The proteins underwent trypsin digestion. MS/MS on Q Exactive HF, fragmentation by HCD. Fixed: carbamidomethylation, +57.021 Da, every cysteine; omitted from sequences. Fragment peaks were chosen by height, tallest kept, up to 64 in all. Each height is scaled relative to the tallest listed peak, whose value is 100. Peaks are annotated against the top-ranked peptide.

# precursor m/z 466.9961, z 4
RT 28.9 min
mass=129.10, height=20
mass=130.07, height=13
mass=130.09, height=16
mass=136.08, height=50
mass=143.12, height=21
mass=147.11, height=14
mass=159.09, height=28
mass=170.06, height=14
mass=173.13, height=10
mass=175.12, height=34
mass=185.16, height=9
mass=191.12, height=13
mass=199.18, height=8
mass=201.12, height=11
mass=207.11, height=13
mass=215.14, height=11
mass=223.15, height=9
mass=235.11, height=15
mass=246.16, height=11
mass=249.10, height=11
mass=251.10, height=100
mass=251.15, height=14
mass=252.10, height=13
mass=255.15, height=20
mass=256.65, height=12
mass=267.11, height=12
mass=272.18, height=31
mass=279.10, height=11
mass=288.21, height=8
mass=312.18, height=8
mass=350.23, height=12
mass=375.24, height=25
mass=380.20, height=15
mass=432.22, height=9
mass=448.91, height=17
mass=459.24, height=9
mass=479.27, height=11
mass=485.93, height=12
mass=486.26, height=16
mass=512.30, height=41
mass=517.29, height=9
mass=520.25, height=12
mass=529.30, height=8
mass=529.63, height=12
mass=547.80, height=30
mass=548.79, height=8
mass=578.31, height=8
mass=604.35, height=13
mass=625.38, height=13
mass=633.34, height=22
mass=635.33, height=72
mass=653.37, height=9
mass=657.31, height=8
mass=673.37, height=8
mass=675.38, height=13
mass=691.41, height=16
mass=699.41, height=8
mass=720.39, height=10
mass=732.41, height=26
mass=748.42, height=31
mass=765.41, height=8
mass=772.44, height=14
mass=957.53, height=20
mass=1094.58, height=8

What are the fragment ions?
136.08 is Imm-Y, 175.12 is y1, 251.10 is a2, 256.65 is y4(2+), 279.10 is b2, 288.21 is y2, 375.24 is y3, 380.20 is internal-IEH, 448.91 is y11(3+), 479.27 is y8(2+), 512.30 is y4, 529.63 is y13(3+), 547.80 is y9(2+), 604.35 is y10(2+), 625.38 is y5, 772.44 is y6, 957.53 is y8, 1094.58 is y9

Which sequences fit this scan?
DYIEHLHGQFLHSLR
Confidence: high

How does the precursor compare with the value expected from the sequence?
Theoretical m/z = 466.9918, thus error = +9.3 ppm.

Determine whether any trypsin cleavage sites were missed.
No missed sites.

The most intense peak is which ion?
Peak m/z 251.10 -> a2: the first 2 residues (DY), charge 1+, minus CO.